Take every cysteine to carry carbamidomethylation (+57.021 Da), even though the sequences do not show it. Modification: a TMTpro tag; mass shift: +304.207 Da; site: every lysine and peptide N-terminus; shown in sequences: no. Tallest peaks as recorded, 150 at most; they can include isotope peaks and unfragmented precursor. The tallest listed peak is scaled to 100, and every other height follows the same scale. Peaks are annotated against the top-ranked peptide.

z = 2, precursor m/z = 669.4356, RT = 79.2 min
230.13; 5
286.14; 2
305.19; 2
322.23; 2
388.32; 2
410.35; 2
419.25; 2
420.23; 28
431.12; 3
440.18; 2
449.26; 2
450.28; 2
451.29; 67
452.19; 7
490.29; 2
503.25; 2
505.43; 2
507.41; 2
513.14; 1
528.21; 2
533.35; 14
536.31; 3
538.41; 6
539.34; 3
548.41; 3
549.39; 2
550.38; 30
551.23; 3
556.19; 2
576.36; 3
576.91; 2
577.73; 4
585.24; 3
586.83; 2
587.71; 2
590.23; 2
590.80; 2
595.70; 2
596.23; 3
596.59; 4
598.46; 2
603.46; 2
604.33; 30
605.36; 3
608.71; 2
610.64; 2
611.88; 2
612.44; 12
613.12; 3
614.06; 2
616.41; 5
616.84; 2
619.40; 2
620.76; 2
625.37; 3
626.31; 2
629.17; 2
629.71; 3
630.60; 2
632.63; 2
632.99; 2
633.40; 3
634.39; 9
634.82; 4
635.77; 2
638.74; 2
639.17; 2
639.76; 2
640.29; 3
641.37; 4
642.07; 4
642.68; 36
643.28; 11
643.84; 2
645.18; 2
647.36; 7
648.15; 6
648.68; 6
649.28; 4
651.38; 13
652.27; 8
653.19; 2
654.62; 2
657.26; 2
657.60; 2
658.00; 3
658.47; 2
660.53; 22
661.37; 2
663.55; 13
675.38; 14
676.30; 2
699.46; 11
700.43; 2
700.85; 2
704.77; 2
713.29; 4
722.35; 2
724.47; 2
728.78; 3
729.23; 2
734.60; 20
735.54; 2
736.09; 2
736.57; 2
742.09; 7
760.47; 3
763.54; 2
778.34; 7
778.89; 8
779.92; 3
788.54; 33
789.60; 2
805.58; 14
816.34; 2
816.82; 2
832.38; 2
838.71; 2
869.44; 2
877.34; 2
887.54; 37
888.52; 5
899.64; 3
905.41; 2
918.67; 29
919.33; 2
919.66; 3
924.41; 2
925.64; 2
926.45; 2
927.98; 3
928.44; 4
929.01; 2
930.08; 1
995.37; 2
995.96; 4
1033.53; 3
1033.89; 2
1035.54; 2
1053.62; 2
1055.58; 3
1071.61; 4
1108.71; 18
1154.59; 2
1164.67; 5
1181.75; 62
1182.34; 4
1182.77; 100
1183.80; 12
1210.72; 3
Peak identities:
| m/z | ion |
|---|---|
| 451.29 | y1 |
| 887.54 | b6 |
| 788.54 | b5 |
| 604.33 | b3 |
| 550.38 | y2 |
| 918.67 | y6 |
| 420.23 | b1 |
| 660.53 | p-H2O++ |
| 734.60 | y4 |
| 805.58 | y5 |
| 533.35 | b2 |
| 675.38 | b4 |
| 663.55 | y3 |
| 452.19 | y1 isotope |
| 888.52 | b6 isotope |
| 551.23 | y2 isotope |
| 576.36 | a3 |
| 605.36 | b3 isotope |
| 676.30 | b4 isotope |
| 789.60 | b5 isotope |
| 735.54 | y4 isotope |
Proposed peptide: DLAALVK
Est. probability: 99%
Elemental formula: C49[13C]14H110N10[15N]4O16; Mass error: -0.7 ppm; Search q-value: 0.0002; Protein's organism: Streptomyces formicae; Order not shown by the fragments: none

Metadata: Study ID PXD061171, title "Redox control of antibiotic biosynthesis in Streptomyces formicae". Sample from Streptomyces formicae. Enzyme used for proteolysis: trypsin. The instrument was Orbitrap Eclipse, and the fragmentation method was CID. Fragments were measured at unit resolution, so match them within 0.5 m/z.